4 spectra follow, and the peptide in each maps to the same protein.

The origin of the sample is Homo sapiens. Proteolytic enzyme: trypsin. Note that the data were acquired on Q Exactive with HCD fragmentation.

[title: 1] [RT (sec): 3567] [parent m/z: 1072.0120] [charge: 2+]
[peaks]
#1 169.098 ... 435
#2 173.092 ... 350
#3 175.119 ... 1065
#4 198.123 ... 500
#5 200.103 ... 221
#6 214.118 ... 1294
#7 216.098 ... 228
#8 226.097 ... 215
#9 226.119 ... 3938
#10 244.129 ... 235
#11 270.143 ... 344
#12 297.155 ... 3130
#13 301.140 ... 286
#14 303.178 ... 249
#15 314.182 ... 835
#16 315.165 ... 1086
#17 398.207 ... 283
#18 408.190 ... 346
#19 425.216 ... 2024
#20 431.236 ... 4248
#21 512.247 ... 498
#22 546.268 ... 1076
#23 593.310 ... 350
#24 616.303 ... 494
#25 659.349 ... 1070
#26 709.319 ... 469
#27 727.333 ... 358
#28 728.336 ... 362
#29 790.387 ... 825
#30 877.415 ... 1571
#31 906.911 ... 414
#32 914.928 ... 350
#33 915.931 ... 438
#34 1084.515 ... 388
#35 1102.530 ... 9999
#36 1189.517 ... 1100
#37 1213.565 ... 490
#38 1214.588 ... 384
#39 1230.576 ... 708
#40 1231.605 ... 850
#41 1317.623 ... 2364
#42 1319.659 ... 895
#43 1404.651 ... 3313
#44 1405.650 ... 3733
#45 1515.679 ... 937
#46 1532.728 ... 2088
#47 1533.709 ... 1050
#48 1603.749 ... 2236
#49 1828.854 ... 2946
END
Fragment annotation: 175.12 [y(1)+ +R], 303.18 [y(2)+ +Q], 431.24 [y(3)+ +Q], 546.27 [y(4)+ +D], 659.35 [y(5)+ +L], 790.39 [y(6)+ +M], 877.42 [y(7)+ +S], 1102.53 [y(9)+ +PQ], 1230.58 [y(10)+ +Q], 1317.62 [y(11)+ +S], 1404.65 [y(12)+ +S], 1532.73 [y(13)+ +Q], 1603.75 [y(14)+ +A], 1828.85 [y(16)+ +PQ], 914.93 [y(16)++], 214.12 [b(3)+ +AAA], 315.17 [b(4)+ +T], 1084.52 [y(9)-H2O+], 1213.57 [y(10)-NH3+], 1515.68 [y(13)-NH3+], 297.16 [b(4)-H2O+], 593.31 [b(7)-H2O+], 173.09 [int(AT)], 198.12 [int(PQ-CO)], 200.10 [int(QA)], 216.10 [int(QS)], 226.12 [int(PQ)], 244.13 [int(AAT)], 270.14 [int(ATP)], 398.21 [int(ATPQ)], 425.22 [int(PQAQ)], 512.25 [int(PQAQS)], 1405.65 [y(12)+ M+1]
Potential peptides:
#1 AAATPQAQSSQPQSMLDQQR (prob. 99%)

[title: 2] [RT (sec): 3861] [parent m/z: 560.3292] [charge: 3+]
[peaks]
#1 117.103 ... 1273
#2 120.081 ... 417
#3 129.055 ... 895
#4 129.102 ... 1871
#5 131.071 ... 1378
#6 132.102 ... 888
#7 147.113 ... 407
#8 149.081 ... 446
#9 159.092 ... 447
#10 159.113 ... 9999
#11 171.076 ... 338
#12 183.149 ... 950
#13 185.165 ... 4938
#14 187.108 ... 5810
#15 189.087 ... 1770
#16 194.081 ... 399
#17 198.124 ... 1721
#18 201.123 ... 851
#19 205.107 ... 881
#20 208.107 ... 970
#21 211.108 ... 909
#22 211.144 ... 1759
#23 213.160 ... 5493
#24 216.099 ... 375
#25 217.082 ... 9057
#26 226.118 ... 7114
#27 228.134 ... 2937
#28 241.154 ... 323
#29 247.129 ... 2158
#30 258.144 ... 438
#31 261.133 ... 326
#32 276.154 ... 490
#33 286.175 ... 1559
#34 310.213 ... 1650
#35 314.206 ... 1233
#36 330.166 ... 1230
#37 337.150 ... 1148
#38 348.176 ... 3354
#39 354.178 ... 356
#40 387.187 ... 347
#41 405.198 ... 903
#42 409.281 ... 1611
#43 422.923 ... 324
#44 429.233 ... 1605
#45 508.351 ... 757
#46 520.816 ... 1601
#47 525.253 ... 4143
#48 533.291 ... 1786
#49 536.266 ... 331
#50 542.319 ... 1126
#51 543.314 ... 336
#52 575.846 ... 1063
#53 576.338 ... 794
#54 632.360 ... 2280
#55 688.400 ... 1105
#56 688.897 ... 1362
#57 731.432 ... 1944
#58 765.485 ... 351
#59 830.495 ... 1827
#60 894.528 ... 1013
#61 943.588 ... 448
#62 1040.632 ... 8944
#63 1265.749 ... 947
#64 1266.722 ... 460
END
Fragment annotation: 147.11 [y(1)+ +K], 276.15 [y(2)+ +E], 405.20 [y(3)+ +E], 533.29 [y(4)+ +K], 632.36 [y(5)+ +V], 731.43 [y(6)+ +V], 830.50 [y(7)+ +V], 943.59 [y(8)+ +L], 1040.63 [y(9)+ +P], 520.82 [y(9)++], 1265.75 [y(11)+ +PQ], 187.11 [b(2)+ +SV], 286.18 [b(3)+ +V], 129.10 [y(1)-H2O+], 258.14 [y(2)-H2O+], 387.19 [y(3)-H2O+], 575.85 [y(10)-H2O++], 576.34 [y(10)-NH3++], 688.40 [y(12)-H2O++], 688.90 [y(12)-NH3++], 159.11 [a(2)+], 310.21 [int(PLV)], 354.18 [int(QPQ)], 409.28 [int(PLVV)], 508.35 [int(PLVVV)]
Potential peptides:
#1 SVVQPQPLVVVKEEK (prob. 99%)

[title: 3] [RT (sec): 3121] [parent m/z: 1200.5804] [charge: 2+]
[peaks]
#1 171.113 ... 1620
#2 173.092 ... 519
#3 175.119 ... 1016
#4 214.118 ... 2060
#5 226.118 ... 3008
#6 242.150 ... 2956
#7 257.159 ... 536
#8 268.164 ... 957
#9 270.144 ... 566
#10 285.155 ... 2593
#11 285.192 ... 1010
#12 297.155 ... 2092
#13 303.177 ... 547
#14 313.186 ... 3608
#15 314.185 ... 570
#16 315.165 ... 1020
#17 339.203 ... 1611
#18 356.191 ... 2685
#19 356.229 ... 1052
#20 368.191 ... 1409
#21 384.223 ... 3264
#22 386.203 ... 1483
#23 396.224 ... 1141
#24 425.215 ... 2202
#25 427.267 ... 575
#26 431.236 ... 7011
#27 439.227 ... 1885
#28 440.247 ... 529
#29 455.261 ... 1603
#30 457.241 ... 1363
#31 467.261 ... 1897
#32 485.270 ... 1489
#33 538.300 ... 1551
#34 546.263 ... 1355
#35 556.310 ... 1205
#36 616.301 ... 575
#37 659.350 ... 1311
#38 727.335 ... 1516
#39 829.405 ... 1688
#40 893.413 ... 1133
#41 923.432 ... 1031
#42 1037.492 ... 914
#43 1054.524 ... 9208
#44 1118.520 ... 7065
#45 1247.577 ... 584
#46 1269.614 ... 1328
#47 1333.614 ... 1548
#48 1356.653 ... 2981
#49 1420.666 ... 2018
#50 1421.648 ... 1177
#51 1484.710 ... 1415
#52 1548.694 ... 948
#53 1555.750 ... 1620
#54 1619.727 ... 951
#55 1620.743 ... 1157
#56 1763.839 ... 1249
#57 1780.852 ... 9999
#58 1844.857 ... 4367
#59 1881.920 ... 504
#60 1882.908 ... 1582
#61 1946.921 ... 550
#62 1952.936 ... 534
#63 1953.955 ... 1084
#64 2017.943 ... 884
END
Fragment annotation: 175.12 [y(1)+ +R], 303.18 [y(2)+ +Q], 431.24 [y(3)+ +Q], 546.26 [y(4)+ +D], 659.35 [y(5)+ +L], 893.41 [y(7)+ +SM[+15.9949]], 1118.52 [y(9)+ +PQ], 1333.61 [y(11)+ +SQ], 1548.69 [y(13)+ +QS], 1619.73 [y(14)+ +A], 1844.86 [y(16)+ +PQ], 171.11 [b(2)+ +AV], 242.15 [b(3)+ +A], 313.19 [b(4)+ +A], 384.22 [b(5)+ +A], 455.26 [b(6)+ +A], 556.31 [b(7)+ +T], 1054.52 [y(9)-CH4SO+], 1269.61 [y(11)-CH4SO+], 1356.65 [y(12)-CH4SO+], 1484.71 [y(13)-CH4SO+], 1555.75 [y(14)-CH4SO+], 1780.85 [y(16)-CH4SO+], 1952.94 [y(18)-CH4SO+], 538.30 [b(7)-H2O+], 285.19 [a(4)+], 356.23 [a(5)+], 427.27 [a(6)+], 214.12 [int(AAA)], 270.14 [int(ATP)], 285.16 [int(AAAA)], 297.16 [int(PQA)], 315.17 [int(AAAT)], 425.22 [int(PQAQ)], 1620.74 [y(14)+ M+1], 1953.96 [y(18)-CH4SO+ M+1]
Potential peptides:
#1 AVAAAATPQAQSSQPQSM[+15.9949]LDQQR (prob. 98%)

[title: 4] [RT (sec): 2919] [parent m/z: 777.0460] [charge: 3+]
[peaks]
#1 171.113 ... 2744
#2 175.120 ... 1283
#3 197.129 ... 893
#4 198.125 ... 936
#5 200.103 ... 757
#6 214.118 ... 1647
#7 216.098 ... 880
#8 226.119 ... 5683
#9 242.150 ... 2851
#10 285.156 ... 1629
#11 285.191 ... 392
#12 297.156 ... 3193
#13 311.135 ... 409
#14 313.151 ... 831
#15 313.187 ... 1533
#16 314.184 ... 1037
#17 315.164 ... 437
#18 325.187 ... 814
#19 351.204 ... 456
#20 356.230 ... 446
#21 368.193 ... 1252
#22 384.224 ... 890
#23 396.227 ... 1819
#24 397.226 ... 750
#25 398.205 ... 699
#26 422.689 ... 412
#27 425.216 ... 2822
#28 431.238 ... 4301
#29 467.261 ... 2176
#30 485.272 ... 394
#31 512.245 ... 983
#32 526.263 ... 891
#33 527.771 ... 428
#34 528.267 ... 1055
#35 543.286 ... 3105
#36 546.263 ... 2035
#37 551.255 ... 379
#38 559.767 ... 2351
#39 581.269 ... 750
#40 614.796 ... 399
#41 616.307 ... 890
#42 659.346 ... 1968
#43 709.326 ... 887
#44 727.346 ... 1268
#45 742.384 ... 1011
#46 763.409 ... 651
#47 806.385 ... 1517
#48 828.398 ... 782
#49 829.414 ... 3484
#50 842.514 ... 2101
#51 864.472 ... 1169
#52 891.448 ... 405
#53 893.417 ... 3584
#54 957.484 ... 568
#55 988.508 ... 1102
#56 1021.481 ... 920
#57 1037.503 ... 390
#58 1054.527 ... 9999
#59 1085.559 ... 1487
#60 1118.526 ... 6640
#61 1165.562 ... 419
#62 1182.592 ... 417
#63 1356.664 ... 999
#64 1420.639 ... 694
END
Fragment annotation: 175.12 [y(1)+ +R], 431.24 [y(3)+ +QQ], 546.26 [y(4)+ +D], 659.35 [y(5)+ +L], 806.39 [y(6)+ +M[+15.9949]], 893.42 [y(7)+ +S], 1021.48 [y(8)+ +Q], 1118.53 [y(9)+ +P], 559.77 [y(9)++], 1420.64 [y(12)+ +SSQ], 171.11 [b(2)+ +VA], 242.15 [b(3)+ +A], 313.19 [b(4)+ +A], 384.22 [b(5)+ +A], 485.27 [b(6)+ +T], 742.38 [y(6)-CH4SO+], 829.41 [y(7)-CH4SO+], 1054.53 [y(9)-CH4SO+], 527.77 [y(9)-CH4SO++], 551.26 [y(9)-NH3++], 1182.59 [y(10)-CH4SO+], 614.80 [y(10)-H2O++], 467.26 [b(6)-H2O+], 763.41 [b(9)-H2O+], 285.19 [a(4)+], 356.23 [a(5)+], 214.12 [int(AAA)], 285.16 [int(AAAA)], 297.16 [int(PQA)], 313.15 [int(SQP)], 315.16 [int(AAAT)], 398.21 [int(ATPQ)], 425.22 [int(PQAQ)], 512.25 [int(PQAQS)]
Potential peptides:
#1 VAAAATPQAQSSQPQSM[+15.9949]LDQQR (prob. 99%)

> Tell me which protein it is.
Bromodomain-containing protein 4 (BRD4, O60885).

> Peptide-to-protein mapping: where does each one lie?
SVVQPQPLVVVKEEK (1100-1114), AVAAAATPQAQSSQPQSMLDQQR (1303-1325), VAAAATPQAQSSQPQSMLDQQR (1304-1325), AAATPQAQSSQPQSMLDQQR (1306-1325).

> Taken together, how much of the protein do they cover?
3% coverage, from 38 of 1362 residues.